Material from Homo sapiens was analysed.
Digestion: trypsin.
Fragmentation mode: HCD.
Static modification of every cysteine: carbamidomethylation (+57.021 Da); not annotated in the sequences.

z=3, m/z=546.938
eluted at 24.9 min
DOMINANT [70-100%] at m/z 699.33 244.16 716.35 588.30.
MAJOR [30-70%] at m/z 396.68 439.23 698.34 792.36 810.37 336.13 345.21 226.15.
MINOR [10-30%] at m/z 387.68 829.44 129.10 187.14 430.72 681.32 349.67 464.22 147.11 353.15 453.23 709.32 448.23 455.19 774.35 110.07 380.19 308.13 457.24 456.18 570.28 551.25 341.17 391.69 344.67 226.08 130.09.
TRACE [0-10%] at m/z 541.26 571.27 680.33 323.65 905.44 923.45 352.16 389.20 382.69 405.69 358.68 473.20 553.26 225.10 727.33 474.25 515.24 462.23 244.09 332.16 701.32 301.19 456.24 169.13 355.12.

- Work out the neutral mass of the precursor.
  By the relation M = (m/z − 1.00728) × 3, M is 1637.792 Da.

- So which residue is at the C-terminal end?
  Lysine, written K.

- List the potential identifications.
  1. (pyro)-QSHKSSATIQNETPK (prob. 0.99)

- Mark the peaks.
  699.33 y6-NH3+ | 244.16 y2+ | 716.35 y6+ | 588.30 y5+ | 396.68 b8-H2O++ | 698.34 y6-H2O+ | 792.36 b8-H2O+ | 810.37 b8+ | 336.13 b3+ | 345.21 y3+ | 226.15 y2-H2O+ | 829.44 y7+ | 129.10 y1-H2O+ | 349.67 y6-H2O++ | 464.22 b4+ | 147.11 y1+ | 453.23 b9-H2O++ | 709.32 b7+ | 110.07 imm(H) | 308.13 a3+ | 457.24 TIQN internal | 570.28 y5-H2O+ | 551.25 b5+ | 226.08 NE-H2O internal | 130.09 y1-NH3+ | 541.26 p-NH3+++ | 571.27 y5-NH3+ | 905.44 b9-H2O+ | 923.45 b9+ | 405.69 b8++ | 358.68 y6++ | 473.20 QNET internal | 225.10 SH internal | 474.25 y4+ | 462.23 b9++ | 244.09 NE internal | 456.24 y4-H2O+